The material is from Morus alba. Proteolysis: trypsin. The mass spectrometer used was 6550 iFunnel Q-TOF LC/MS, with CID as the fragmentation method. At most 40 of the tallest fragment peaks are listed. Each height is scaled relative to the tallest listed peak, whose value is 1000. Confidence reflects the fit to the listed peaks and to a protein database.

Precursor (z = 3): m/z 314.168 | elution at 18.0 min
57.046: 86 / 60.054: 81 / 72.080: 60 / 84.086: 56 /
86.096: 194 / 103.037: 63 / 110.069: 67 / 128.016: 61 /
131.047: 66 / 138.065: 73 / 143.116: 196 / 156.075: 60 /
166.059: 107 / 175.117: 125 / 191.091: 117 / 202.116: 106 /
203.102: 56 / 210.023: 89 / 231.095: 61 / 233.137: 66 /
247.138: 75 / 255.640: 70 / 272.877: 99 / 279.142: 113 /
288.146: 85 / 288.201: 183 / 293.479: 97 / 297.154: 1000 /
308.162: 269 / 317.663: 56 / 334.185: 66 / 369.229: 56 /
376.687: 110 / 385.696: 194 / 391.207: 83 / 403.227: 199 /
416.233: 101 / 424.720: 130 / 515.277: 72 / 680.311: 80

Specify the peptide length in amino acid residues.
8 residues.

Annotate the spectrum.
y1 (175.117), y2 (288.201), y3 (403.227), y3++ (202.116), y6++ (385.696), y6-H2O++ (376.687), b4-H2O (391.207), a2 (143.116), precursor-H2O+++ (308.162), immonium L/I (86.096), immonium H (110.069)

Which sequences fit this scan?
GIHTEDLR
P(correct): 0.95

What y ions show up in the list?
y1, y2, y3 and y6.

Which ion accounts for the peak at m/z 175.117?
The identity of the m/z 175.117 peak is y1: the last residue (R), charge 1+.

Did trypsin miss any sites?
The peptide contains none.